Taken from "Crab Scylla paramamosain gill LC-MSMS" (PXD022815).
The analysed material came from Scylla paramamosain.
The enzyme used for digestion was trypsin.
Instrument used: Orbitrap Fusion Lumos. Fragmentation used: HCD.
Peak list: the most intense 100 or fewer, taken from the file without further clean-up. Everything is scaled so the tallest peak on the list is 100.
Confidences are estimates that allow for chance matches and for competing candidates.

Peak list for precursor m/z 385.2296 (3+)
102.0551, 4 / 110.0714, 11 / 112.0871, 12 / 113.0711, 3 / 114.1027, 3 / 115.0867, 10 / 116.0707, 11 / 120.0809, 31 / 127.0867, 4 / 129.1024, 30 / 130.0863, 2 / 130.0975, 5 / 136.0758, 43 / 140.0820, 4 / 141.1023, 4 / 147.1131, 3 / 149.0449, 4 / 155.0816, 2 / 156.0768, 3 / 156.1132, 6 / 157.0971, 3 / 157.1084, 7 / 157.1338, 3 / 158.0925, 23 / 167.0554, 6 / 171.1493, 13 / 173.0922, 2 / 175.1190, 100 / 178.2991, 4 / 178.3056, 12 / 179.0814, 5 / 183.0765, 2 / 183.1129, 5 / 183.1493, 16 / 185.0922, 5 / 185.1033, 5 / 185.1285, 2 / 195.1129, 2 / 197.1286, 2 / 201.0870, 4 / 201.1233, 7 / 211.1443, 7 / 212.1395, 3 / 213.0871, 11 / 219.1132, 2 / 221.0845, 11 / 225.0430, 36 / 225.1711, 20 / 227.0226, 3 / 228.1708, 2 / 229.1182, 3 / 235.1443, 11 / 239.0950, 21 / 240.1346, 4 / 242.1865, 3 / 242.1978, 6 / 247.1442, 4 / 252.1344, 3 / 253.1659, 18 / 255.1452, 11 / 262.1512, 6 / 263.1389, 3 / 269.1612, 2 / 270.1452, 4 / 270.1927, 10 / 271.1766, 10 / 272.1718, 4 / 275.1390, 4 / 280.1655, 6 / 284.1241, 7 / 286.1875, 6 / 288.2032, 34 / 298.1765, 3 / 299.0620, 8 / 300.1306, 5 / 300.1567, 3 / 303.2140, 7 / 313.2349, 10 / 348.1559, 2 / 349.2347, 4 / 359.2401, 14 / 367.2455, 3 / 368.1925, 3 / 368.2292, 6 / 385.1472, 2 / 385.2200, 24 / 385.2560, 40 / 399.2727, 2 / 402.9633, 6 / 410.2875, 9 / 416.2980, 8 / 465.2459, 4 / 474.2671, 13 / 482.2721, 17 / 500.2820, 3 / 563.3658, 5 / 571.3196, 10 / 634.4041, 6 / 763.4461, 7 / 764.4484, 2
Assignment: KYVEAFLKR (0.99)
Molecular formula: C55H88N14O13
Theoretical neutral mass: 1152.6655 Da
Share of listed intensity explained: 30%
Bonds covered: 6 of 8
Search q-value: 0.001
Protein: N-myc downstream regulated (O3P69_004730, A0AAW0UAY8)
Position in protein: 210-218
Protein's organism: Scylla paramamosain
Labelled peaks:
- 102.0551: imm E
- 112.0871: imm R-NH3
- 120.0809: imm F
- 136.0758: imm Y
- 157.1084: y1-H2O
- 158.0925: y1-NH3
- 175.1190: y1
- 275.1390: b2-NH3
- 286.1875: y2-NH3
- 300.1567: int(VEA)
- 303.2140: y2
- 348.1559: int(EAF)
- 399.2727: y3-NH3
- 416.2980: y3
- 563.3658: y4
- 634.4041: y5
- 763.4461: y6
- 764.4484: y6 M+1